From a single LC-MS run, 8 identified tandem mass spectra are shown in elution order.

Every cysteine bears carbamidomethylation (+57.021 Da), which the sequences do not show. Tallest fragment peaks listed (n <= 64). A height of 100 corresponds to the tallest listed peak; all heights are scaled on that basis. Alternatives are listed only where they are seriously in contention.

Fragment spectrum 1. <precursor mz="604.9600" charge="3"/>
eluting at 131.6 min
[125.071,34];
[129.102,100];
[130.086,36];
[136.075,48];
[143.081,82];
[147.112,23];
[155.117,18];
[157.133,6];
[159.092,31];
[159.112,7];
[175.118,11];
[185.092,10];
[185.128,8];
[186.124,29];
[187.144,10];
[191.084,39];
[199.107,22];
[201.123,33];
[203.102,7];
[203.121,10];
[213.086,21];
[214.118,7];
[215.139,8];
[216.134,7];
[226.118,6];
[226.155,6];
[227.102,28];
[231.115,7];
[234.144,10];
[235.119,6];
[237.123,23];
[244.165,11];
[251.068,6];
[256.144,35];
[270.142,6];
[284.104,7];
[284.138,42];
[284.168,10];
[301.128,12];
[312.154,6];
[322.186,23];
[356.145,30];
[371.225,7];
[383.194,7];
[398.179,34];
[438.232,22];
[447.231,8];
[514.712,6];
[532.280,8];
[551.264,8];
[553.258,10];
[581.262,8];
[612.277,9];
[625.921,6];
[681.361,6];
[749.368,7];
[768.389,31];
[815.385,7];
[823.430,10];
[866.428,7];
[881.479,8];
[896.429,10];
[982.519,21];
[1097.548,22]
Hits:
- SMPWNVDTLSKDGFSK with an M+1 precursor	0.90
Annotated peaks:
| m/z | ion |
|---|---|
| 147.11 | y1 |
| 234.14 | y2 |
| 438.23 | y4 |
| 553.26 | y5 |
| 681.36 | y6 |
| 768.39 | y7 |
| 881.48 | y8 |
| 982.52 | y9 |
| 1097.55 | y10 |
| 129.10 | y1-18 |
| 130.09 | y1-17 |
| 216.13 | y2-18 |
| 191.08 | a2 |
| 398.18 | int PWN |
| 612.28 | int PWNVD |
| 159.09 | immonium W |

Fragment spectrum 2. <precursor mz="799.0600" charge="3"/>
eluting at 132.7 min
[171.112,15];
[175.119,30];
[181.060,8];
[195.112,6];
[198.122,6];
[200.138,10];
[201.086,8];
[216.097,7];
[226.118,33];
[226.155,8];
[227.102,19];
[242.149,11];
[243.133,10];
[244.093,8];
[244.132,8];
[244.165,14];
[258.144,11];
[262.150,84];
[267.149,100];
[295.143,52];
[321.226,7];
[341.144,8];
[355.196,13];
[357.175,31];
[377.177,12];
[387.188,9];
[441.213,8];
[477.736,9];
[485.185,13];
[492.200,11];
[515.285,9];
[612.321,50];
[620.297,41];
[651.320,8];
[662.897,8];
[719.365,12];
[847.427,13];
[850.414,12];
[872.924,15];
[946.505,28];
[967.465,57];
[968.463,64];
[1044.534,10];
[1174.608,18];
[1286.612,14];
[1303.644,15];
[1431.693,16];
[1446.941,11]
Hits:
- FFLQDPQSQELDVQVKDDSR with an M+1 precursor	0.85
Annotated peaks:
| m/z | ion |
|---|---|
| 175.12 | y1 |
| 262.15 | y2 |
| 377.18 | y3 |
| 492.20 | y4 |
| 620.30 | y5 |
| 719.37 | y6 |
| 847.43 | y7 |
| 946.51 | y8 |
| 1174.61 | y10 |
| 1303.64 | y11 |
| 1431.69 | y12 |
| 295.14 | b2 |
| 651.32 | b5 |
| 1286.61 | y11-17 |
| 267.15 | a2 |
| 198.12 | int PQ-28 |
| 216.10 | int QS |
| 226.12 | int PQ |
| 242.15 | int LQ |
| 243.13 | int EL |
| 244.09 | int QD |
| 341.14 | int QDP |
| 357.18 | int LQD |

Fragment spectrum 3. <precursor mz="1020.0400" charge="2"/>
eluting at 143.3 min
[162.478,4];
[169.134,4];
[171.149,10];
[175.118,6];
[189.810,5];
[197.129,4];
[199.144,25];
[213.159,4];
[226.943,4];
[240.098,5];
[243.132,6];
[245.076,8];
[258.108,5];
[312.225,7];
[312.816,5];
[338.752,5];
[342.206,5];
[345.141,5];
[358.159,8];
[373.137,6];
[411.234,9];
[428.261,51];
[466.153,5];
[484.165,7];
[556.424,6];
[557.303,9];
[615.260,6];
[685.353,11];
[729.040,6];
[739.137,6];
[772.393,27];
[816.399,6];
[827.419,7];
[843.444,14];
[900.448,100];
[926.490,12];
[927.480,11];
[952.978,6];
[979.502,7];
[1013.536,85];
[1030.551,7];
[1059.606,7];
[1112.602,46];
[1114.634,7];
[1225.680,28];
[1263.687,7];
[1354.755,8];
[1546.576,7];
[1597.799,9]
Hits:
- VVIEDEQLVLGASQEPVGR with an M+1 precursor	0.90
Annotated peaks:
| m/z | ion |
|---|---|
| 175.12 | y1 |
| 428.26 | y4 |
| 557.30 | y5 |
| 772.39 | y7 |
| 843.44 | y8 |
| 900.45 | y9 |
| 1013.54 | y10 |
| 1112.60 | y11 |
| 1225.68 | y12 |
| 1597.80 | y15 |
| 199.14 | b2 |
| 312.23 | b3 |
| 685.35 | b6 |
| 926.49 | b8 |
| 411.23 | y4-17 |
| 171.15 | a2 |
| 169.13 | int PV-28 |
| 197.13 | int PV |
| 213.16 | int VI |
| 240.10 | int EQ-18 |
| 243.13 | int IE |
| 245.08 | int ED |
| 258.11 | int EQ |
| 345.14 | int SQE |
| 358.16 | int IED |
| 373.14 | int DEQ |

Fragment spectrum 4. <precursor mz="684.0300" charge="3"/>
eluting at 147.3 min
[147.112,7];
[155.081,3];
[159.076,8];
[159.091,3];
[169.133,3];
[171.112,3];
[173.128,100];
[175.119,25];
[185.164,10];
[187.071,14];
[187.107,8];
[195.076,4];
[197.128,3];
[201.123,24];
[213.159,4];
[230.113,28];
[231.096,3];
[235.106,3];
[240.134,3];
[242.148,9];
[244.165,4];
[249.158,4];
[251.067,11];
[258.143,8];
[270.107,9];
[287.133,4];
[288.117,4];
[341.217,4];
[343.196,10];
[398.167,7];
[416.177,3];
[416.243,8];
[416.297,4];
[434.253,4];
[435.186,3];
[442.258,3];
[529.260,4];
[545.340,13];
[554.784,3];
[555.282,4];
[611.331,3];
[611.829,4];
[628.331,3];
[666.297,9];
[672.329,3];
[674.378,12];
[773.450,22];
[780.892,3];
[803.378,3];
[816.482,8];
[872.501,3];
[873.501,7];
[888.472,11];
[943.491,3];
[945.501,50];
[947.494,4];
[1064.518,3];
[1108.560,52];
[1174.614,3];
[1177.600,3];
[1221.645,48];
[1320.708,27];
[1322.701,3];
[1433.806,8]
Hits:
- SLGETQLVLYGDVEELKR with an M+1 precursor	0.85
- SLGETQ[+0.9840]LVLYGDVEELKR	0.05
Annotated peaks (first sequence):
| m/z | ion |
|---|---|
| 175.12 | y1 |
| 416.30 | y3 |
| 545.34 | y4 |
| 674.38 | y5 |
| 773.45 | y6 |
| 888.47 | y7 |
| 945.50 | y8 |
| 1108.56 | y9 |
| 554.78 | y9^2 |
| 1221.65 | y10 |
| 611.33 | y10^2 |
| 1320.71 | y11 |
| 1433.81 | y12 |
| 201.12 | b2 |
| 258.14 | b3 |
| 240.13 | b3-18 |
| 173.13 | a2 |
| 159.08 | int GE-28 |
| 171.11 | int LG |
| 185.16 | int LV-28 |
| 187.07 | int GE |
| 213.16 | int LV |
| 230.11 | int TQ |
| 231.10 | int ET |
| 242.15 | int QL |
| 270.11 | int GET-18 |
| 288.12 | int GET |
| 341.22 | int QLV |
| 343.20 | int TQL |
| 416.18 | int GETQ |
| 435.19 | int YGDV |
| 555.28 | y9^2 iso1 |
| 611.83 | y10^2 iso1 |

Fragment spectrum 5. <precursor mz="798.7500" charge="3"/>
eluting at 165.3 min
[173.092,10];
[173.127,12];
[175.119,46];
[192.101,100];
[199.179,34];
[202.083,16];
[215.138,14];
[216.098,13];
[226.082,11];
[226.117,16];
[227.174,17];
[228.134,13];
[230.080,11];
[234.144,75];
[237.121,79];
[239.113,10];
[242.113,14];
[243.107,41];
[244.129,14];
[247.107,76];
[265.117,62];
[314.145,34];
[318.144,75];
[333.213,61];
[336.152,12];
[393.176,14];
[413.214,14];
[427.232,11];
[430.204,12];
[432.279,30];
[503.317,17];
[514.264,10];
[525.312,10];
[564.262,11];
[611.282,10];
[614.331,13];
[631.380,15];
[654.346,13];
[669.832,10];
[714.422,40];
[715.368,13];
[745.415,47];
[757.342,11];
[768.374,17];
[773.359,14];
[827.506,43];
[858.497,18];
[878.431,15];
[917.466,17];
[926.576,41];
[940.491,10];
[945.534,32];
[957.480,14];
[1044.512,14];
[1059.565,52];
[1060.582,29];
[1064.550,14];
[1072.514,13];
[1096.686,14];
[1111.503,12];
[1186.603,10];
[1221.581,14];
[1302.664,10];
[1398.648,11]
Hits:
- YTALDKWTNQLNSLNQAVVSK with an M+1 precursor	0.90
Annotated peaks:
| m/z | ion |
|---|---|
| 234.14 | y2 |
| 333.21 | y3 |
| 432.28 | y4 |
| 503.32 | y5 |
| 631.38 | y6 |
| 745.42 | y7 |
| 858.50 | y8 |
| 945.53 | y9 |
| 1059.57 | y10 |
| 265.12 | b2 |
| 336.15 | b3 |
| 564.26 | b5 |
| 878.43 | b7 |
| 1221.58 | b10 |
| 768.37 | b13^2 |
| 247.11 | b2-18 |
| 318.14 | b3-18 |
| 237.12 | a2 |
| 173.09 | int TA |
| 202.08 | int NS |
| 216.10 | int TN |
| 228.13 | int LN |
| 243.11 | int NQ |
| 244.13 | int DK |
| 314.15 | int NQA |
| 413.21 | int NQAV |
| 430.20 | int DKW |

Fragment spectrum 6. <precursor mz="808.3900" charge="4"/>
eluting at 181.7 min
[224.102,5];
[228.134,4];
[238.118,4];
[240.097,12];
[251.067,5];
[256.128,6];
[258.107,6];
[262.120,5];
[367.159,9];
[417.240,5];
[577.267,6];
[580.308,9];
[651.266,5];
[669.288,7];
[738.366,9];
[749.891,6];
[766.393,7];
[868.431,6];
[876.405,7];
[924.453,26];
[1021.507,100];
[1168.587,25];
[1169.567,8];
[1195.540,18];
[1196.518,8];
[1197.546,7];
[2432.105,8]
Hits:
- EQFYHKVNFSPPGDTNSLFPGTWYLER with an M+1 precursor	0.85
Annotated peaks:
| m/z | ion |
|---|---|
| 417.24 | y3 |
| 580.31 | y4 |
| 766.39 | y5 |
| 924.45 | y7 |
| 1021.51 | y8 |
| 1168.59 | y9 |
| 258.11 | b2 |
| 240.10 | b2-18 |
| 238.12 | int PGT-18 |
| 256.13 | int PGT |
| 262.12 | int NF |
| 367.16 | int PPGD |

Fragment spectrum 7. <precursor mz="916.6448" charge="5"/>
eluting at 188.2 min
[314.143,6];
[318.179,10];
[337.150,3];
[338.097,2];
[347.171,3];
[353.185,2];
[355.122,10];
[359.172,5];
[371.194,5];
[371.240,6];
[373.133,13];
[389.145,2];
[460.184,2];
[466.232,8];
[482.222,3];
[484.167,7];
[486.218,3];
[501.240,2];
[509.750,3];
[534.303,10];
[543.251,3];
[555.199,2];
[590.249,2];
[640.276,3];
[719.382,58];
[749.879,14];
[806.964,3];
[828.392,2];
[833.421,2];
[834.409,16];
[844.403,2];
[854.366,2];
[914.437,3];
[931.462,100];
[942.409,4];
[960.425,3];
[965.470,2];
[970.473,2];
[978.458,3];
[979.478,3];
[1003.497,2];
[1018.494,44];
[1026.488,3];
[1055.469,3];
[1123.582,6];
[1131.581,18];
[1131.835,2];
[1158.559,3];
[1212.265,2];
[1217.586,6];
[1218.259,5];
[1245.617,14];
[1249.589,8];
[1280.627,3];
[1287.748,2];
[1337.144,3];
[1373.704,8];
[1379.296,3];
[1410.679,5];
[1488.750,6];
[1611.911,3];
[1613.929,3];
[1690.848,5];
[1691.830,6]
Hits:
- VFAQNEEIQEMAQNKFIMLNLMHETTDKNLSPDGQYVPR	0.90
Annotated peaks:
| m/z | ion |
|---|---|
| 371.24 | y3 |
| 534.30 | y4 |
| 719.38 | y6 |
| 834.41 | y7 |
| 466.23 | y8^2 |
| 1018.49 | y9 |
| 509.75 | y9^2 |
| 1131.58 | y10 |
| 1245.62 | y11 |
| 1373.70 | y12 |
| 1488.75 | y13 |
| 1690.85 | y15 |
| 318.18 | b3 |
| 931.46 | b8 |
| 501.24 | y9-17^2 |
| 970.47 | y17-17^2 |
| 543.25 | b5-17 |
| 914.44 | b8-17 |
| 314.14 | int AQN |
| 347.17 | int FAQ |
| 355.12 | int NEE-18 |
| 359.17 | int MLN |
| 371.19 | int EIQ |
| 373.13 | int NEE |
| 389.15 | int QEM |
| 460.18 | int QEMA |
| 486.22 | int NEEI |

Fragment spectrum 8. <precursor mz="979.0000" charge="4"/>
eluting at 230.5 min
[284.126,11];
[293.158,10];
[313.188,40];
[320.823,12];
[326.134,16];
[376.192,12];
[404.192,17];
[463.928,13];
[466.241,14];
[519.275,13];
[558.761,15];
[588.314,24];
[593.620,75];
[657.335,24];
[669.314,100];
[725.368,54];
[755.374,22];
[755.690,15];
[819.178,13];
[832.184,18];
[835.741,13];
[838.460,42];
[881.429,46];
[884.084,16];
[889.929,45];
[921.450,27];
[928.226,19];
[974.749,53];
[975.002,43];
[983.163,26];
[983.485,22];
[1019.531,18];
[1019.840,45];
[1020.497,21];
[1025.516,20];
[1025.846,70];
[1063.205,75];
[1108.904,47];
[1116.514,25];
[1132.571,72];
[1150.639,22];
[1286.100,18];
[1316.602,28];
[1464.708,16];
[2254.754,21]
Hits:
- FGAQLAHIQALISGIEAQLGDVRADSERQNQEYQR with an M+1 precursor	0.90
Annotated peaks:
| m/z | ion |
|---|---|
| 466.24 | y3 |
| 669.31 | y10^2 |
| 889.93 | y14^2 |
| 593.62 | y14^3 |
| 835.74 | y21^3 |
| 921.45 | y24^3 |
| 1025.52 | y27^3 |
| 1063.21 | y28^3 |
| 1108.90 | y29^3 |
| 1132.57 | y30^3 |
| 404.19 | b4 |
| 588.31 | b6 |
| 725.37 | b7 |
| 838.46 | b8 |
| 519.28 | b10^2 |
| 1150.64 | b11 |
| 881.43 | y14-17^2 |
| 1316.60 | y23-17^2 |
| 1019.53 | b10-18 |
| 313.19 | int AQL |
| 1025.85 | y27^3 iso1 |

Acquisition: Material from Homo sapiens was analysed. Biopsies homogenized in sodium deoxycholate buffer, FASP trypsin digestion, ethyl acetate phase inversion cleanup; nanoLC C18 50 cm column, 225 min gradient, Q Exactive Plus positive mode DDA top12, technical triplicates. Sample details: material: colon mucosa biopsy (sigmoid); clinical group: ulcerative colitis (non-inflamed tissue); method: nanoLC C18, Q Exactive Plus, positive DDA, label-free. The proteins had been digested by trypsin. Fragmented by HCD.